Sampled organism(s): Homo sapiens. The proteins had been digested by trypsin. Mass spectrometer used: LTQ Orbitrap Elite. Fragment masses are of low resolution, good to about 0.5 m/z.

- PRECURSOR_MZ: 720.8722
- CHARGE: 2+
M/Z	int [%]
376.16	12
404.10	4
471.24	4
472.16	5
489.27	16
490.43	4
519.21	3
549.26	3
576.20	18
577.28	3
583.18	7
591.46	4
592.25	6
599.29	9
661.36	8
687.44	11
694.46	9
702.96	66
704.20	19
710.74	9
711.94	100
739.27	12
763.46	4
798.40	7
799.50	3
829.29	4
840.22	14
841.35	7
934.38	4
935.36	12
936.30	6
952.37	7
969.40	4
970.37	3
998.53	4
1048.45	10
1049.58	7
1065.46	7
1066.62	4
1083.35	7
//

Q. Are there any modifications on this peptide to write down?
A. Yes, the peptide is modified: a SILAC label on K13.

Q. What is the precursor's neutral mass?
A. By the relation M = (m/z − 1.00728) × 2, M is 1439.730 Da.

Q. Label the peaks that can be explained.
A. {"376.16": "y3 +PQK(+4.03)", "489.27": "y4 +I", "661.36": "y6 +GD", "798.40": "y7 +H", "998.53": "y9 +SL", "599.29": "y11^2+ +AQ", "952.37": "b9", "1065.46": "b10 +I", "471.24": "y4-H2O", "934.38": "b9-H2O", "935.36": "b9-NH3", "1048.45": "b10-NH3", "711.94": "prec-H2O^2+", "490.43": "y4 13C", "799.50": "y7 13C", "936.30": "b9-NH3 13C", "1049.58": "b10-NH3 13C", "1066.62": "b10 13C"}

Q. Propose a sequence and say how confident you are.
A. QDAQSLHGDIPQK(+4.03) (prob. 99%)

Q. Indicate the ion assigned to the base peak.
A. The peak at m/z 711.94 is assigned to prec-H2O^2+, which represents the whole peptide after loss of water.

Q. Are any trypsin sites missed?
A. Missed sites: 0.